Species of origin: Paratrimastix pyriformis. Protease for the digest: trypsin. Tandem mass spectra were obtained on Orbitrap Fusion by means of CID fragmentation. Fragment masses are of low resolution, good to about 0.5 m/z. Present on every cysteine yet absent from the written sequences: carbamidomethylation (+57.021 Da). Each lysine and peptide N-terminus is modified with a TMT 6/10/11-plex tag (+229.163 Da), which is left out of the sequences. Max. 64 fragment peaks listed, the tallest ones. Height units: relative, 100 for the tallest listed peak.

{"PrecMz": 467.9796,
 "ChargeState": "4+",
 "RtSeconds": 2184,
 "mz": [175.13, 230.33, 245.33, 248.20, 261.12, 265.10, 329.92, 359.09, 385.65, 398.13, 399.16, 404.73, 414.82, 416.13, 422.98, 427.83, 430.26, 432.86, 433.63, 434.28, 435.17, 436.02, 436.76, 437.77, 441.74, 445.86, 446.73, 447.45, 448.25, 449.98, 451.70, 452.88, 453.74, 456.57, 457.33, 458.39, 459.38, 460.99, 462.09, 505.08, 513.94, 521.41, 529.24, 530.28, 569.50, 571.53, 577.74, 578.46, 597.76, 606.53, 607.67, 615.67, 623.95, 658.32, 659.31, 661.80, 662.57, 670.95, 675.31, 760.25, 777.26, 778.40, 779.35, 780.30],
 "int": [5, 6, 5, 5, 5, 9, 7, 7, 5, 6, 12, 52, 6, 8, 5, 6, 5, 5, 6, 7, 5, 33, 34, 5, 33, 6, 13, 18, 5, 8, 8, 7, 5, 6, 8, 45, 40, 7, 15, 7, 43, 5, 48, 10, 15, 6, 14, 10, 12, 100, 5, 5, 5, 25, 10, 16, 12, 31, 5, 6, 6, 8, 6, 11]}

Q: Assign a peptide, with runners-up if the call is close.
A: EVAEGQCAHHFQAR
Posterior probability: 0.99

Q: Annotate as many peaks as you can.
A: 175.13 -> y1, 359.09 -> b1, 404.73 -> y10 3+, 430.26 -> a2, 458.39 -> b2, 513.94 -> y8 2+, 529.24 -> b3, 530.28 -> b3 isotope, 577.74 -> y9 2+, 606.53 -> y10 2+ or b9 2+, 658.32 -> y5 or b4, 661.80 -> y11-H2O 2+, 670.95 -> y11 2+

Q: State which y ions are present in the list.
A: y1, y8, y9, y10 and y11.

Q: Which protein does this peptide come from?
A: Flagellar associated protein (PAPYR_4314, A0ABQ8UMR4), residues 565 to 578.

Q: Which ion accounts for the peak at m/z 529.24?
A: m/z 529.24 is assigned as b3, that is, the first 3 residues (EVA), charge 1+.